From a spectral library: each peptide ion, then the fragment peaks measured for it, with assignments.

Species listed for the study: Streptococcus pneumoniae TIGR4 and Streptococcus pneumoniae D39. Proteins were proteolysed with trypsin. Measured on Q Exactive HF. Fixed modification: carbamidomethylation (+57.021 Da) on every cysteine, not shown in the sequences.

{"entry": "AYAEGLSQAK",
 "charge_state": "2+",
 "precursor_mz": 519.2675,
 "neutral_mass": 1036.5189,
 "msms": [[73.047, 24], [84.081, 61, "imm. K-NH3"], [86.097, 253, "imm. L/I"], [89.071, 16], [91.057, 23], [129.102, 165, "y1-H2O"], [130.087, 57, "y1-NH3"], [136.076, 259, "imm. Y"], [141.102, 20], [147.113, 221, "y1"], [149.044, 88], [152.869, 13], [155.117, 13], [157.133, 133], [167.055, 104], [169.133, 82], [173.116, 74], [175.118, 66], [183.114, 17], [185.121, 73], [187.145, 25], [189.126, 23], [197.135, 115], [201.105, 40], [204.135, 54], [207.113, 309, "a2"], [215.139, 26], [216.097, 16], [218.150, 32, "y2"], [220.996, 31], [223.063, 20], [225.044, 19], [229.122, 18], [231.117, 28], [233.135, 469], [235.108, 138, "b2"], [239.092, 28], [242.188, 71], [243.107, 13], [245.130, 15], [246.158, 24], [256.166, 17], [258.106, 16, "internal AEG"], [259.118, 23], [260.197, 470], [261.127, 382], [265.190, 23], [277.088, 14], [281.051, 91], [282.178, 16], [298.174, 16], [299.062, 300], [305.184, 97], [306.143, 15, "b3"], [310.208, 73], [329.182, 21, "y3-NH3"], [343.198, 17], [344.978, 88], [346.216, 61], [359.029, 37], [373.285, 27], [374.211, 310], [383.268, 18], [386.201, 18, "internal GLSQ"], [406.230, 47], [415.041, 35], [427.289, 47], [429.296, 126], [431.234, 42], [433.240, 52, "y4"], [439.293, 37], [454.305, 28], [455.297, 56], [456.318, 1000], [501.303, 34], [502.283, 38], [546.324, 15, "y5"], [559.295, 110], [603.347, 78, "y6"], [671.315, 14], [688.327, 60], [689.342, 27], [732.395, 25, "y7"], [803.422, 50, "y8"], [804.406, 20]]}
Conf.: 0.99

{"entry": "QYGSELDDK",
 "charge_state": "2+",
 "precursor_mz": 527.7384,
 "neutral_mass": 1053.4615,
 "msms": [[79.514, 49], [84.069, 445], [86.097, 130, "imm. L/I"], [94.588, 56], [101.072, 135, "a1"], [107.050, 70], [117.066, 150, "internal GS-CO"], [121.998, 49], [127.049, 57, "internal GS-H2O"], [129.102, 356, "y1-H2O"], [130.086, 276, "y1-NH3"], [136.076, 406, "imm. Y"], [138.056, 61], [145.060, 113, "internal GS"], [147.113, 398, "y1"], [153.063, 56], [177.917, 49], [199.070, 111], [202.087, 75], [209.097, 70], [217.080, 74], [221.311, 79], [244.130, 91, "y2-H2O"], [246.122, 401], [247.107, 849], [256.093, 132], [262.138, 1000, "y2"], [264.137, 314, "a2"], [274.115, 190, "b2-H2O"], [275.102, 377, "b2-NH3"], [276.135, 156], [280.435, 50], [289.159, 61], [326.588, 57], [359.158, 63, "y3-H2O"], [377.166, 354, "y3"], [401.147, 114], [418.171, 54, "b4-H2O"], [419.150, 73, "b4-NH3"], [490.256, 233, "y4"], [518.734, 142, "precursor-H2O++"], [519.236, 157, "precursor-H2O++ isotope"], [547.213, 152, "b5-H2O"], [619.299, 111, "y5"], [706.316, 67, "y6"], [745.327, 76, "y7-H2O"], [763.352, 237, "y7"], [775.307, 84], [888.200, 67]]}
Conf.: 0.99

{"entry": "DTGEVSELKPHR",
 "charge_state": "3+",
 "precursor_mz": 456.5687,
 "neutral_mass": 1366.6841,
 "msms": [[102.055, 180, "imm. E"], [110.072, 110, "imm. H"], [126.055, 226], [129.098, 824], [130.087, 152], [136.076, 229], [141.066, 103, "internal TG-H2O"], [143.117, 99], [144.065, 723], [145.066, 56], [147.113, 226], [152.071, 141], [159.076, 201, "internal TG"], [171.075, 123], [175.118, 667, "y1"], [183.113, 365], [187.080, 374], [189.087, 618, "a2"], [199.072, 143, "b2-H2O"], [201.124, 180, "internal EV-CO"], [207.113, 78], [211.108, 78, "internal EV-H2O"], [215.139, 83], [217.082, 247, "b2"], [222.640, 72], [223.150, 71], [229.121, 76, "internal EV"], [235.115, 63], [241.121, 156], [242.188, 100, "internal LK"], [265.293, 62], [269.153, 60], [272.171, 247], [275.774, 57], [312.177, 111, "y2"], [330.168, 89, "internal SEL"], [392.203, 66, "y3-NH3"], [407.216, 70], [409.232, 1000, "y3"], [410.230, 157], [411.218, 139], [425.236, 65, "y7-NH3++"], [433.746, 254, "y7++"], [483.280, 158, "y8++"], [512.292, 65], [537.321, 231, "y4"], [576.310, 128, "y10++"], [576.822, 73], [647.330, 72], [650.411, 267, "y5"], [683.332, 106], [779.456, 141, "y6"], [866.483, 349, "y7"], [867.503, 118]]}
Conf.: 0.99

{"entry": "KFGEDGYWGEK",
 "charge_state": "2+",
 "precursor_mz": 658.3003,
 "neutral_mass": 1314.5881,
 "msms": [[124.795, 89], [129.102, 1000, "y1-H2O"], [130.086, 140, "y1-NH3"], [136.078, 128, "imm. Y"], [147.112, 305, "y1"], [159.092, 163, "imm. W"], [186.127, 118], [196.653, 88], [247.114, 89], [258.157, 137, "b2-H2O"], [333.179, 156, "y3"], [519.249, 261, "y4"], [739.327, 139, "y6"], [1040.431, 185, "b9"]]}
Conf.: 0.99